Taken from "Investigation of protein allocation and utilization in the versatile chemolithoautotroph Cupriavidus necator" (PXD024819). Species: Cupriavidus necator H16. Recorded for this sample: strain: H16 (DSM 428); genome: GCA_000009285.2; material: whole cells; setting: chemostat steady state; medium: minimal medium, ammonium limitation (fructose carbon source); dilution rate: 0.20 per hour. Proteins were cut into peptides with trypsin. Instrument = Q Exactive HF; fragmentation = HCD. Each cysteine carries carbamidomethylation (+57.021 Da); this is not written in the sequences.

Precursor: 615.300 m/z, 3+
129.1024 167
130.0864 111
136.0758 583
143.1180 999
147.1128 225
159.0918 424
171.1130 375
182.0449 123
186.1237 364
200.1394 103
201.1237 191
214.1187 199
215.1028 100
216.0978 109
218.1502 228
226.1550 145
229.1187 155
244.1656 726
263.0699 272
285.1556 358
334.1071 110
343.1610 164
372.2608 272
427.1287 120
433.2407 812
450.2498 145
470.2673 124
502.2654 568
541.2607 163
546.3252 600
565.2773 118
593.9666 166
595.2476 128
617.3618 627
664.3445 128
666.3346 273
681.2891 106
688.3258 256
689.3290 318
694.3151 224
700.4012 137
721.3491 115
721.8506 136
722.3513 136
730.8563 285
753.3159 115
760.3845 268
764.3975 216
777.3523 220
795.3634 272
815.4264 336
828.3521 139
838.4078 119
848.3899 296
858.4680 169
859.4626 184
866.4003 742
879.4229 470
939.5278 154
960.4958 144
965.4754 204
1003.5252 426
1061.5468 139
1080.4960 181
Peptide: GIDGHDVTAVDM[Oxidation]AISQAK
Assignment confidence: 99%
Other possibilities: none in contention
Modifications: oxidation on M12
Formula: C76H126N22O29S
Theoretical neutral mass: 1842.8782 Da
Matched intensity: 53%
Bond coverage: 13 of 17
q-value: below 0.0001
Protein match: Transketolase (tktA, Q0K6Z9)
Position in protein: 228-245
Protein's organism: Cupriavidus necator
Neutral mass: 1842.878 Da
Peaks accounted for: 129.10 is y1-18, 130.09 is y1-17, 143.12 is a2, 147.11 is y1, 171.11 is b2, 200.14 is y2-18, 201.12 is y2-17, 215.10 is internal DV, 216.10 is internal SQ, 218.15 is y2, 229.12 is internal ID, 263.07 is internal DM[Oxidation], 334.11 is internal DM[Oxidation]A, 343.16 is b4, 433.24 is y4, 546.33 is y5, 593.97 is precursor-64^3, 595.25 is b6, 617.36 is y6, 694.32 is b7, 700.40 is y7-64, 764.40 is y7, 777.35 is b8-18, 795.36 is b8, 815.43 is y8-64, 838.41 is a9, 848.39 is b9-18, 866.40 is b9, 879.42 is y8, 965.48 is b10, 1080.50 is b11